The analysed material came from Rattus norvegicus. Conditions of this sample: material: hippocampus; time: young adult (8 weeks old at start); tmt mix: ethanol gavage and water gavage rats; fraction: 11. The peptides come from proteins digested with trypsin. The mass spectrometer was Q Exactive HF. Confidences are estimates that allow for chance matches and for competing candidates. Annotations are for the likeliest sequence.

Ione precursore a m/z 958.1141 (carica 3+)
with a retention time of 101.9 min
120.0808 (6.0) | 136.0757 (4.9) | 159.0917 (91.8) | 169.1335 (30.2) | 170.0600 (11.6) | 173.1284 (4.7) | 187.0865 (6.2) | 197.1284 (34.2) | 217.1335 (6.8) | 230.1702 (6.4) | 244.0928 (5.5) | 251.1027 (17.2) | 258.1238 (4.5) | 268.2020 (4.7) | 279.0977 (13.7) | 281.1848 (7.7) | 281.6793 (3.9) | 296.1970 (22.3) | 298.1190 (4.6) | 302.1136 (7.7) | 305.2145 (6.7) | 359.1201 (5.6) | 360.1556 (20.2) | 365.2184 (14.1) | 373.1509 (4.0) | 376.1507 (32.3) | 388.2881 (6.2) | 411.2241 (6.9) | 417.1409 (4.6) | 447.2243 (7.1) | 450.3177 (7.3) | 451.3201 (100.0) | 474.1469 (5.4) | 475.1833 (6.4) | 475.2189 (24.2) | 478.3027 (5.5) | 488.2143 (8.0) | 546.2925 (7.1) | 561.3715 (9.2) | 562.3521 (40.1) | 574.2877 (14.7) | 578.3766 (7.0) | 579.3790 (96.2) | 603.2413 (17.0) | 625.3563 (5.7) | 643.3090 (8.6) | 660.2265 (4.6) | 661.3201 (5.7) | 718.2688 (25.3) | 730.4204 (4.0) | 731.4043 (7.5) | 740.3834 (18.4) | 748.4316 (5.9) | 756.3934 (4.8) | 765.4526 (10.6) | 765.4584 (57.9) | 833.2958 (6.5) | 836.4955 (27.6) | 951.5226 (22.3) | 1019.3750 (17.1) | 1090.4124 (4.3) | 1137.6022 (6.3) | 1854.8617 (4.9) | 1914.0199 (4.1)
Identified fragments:
451.32	y1 +K(tmtpro)
579.38	y2 +Q
765.46	y3 +W
836.50	y4 +A
951.52	y5 +D
1137.60	y6 +W
1854.86	y12
279.10	b2 +DY
376.15	b3 +P
475.22	b4 +V
574.29	b5 +V
661.32	b6 +S
561.37	y2-H2O
562.35	y2-NH3
281.68	y2-NH3²⁺
748.43	y3-NH3
643.31	b6-H2O
756.39	b7-H2O
251.10	a2
447.22	a4
546.29	a5
169.13	int. PV-CO
197.13	int. PV
244.09	int. DQ
258.12	int. AW
296.20	int. PVV
302.11	int. DW
359.12	int. DQD
360.16	int. DPF
373.15	int. WDA
417.14	int. DDW
474.15	int. DQDD
475.18	int. DPFD
488.21	int. PFDQ
603.24	int. PFDQD
625.36	int. PVVSIE
718.27	int. PFDQDD
120.08	imm. F
136.08	imm. Y
159.09	imm. W
305.21	cleaved tag
Leading candidate: DYPVVSIEDPFDQDDWDAWQK(tmtpro) [very high]
Mods: a TMTpro tag on K21 | Elemental formula: C125[13C]7H183N27[15N]2O43 | Precursor error: +0.2 ppm | Intensity explained: 82% | Bond coverage: 12 of 20 | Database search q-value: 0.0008 | Residues the ladder does not order: D1-Y2, I7-D9, P10-D15